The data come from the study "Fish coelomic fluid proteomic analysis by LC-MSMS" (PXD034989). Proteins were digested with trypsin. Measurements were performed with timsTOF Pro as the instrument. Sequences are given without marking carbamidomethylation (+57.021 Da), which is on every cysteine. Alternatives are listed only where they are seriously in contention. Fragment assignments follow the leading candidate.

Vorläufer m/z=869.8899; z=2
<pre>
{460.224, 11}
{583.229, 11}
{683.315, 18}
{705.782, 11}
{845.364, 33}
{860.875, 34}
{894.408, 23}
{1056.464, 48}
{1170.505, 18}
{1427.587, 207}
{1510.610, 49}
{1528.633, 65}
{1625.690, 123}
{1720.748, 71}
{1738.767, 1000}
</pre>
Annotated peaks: 460.224 = y4, 845.364 = y7, 1056.464 = y9, 1170.505 = y10, 1427.587 = y12, 1528.633 = y13, 1625.690 = y14, 683.315 = b6, 894.408 = b8, 705.782 = y12-17(2+), 1510.610 = y13-18, 860.875 = precursor-18(2+), 1738.767 = precursor, 583.229 = int PCNPN
Shortlist:
* IPTPCNPNPCQNNGR (99%)
Modifications: only the fixed ones | Elemental formula: C69H111N25O24S2 | Theoretical neutral mass: 1737.7675 Da | Matched intensity: 96% | Bonds covered: 7 of 14 | From protein: trypsin (LOC113057136, A0A6P6L670) | Observed mass: 1737.765 Da | Order not fixed by the main ion series: P4-C5, P7-N8, P9-Q11, N12-R15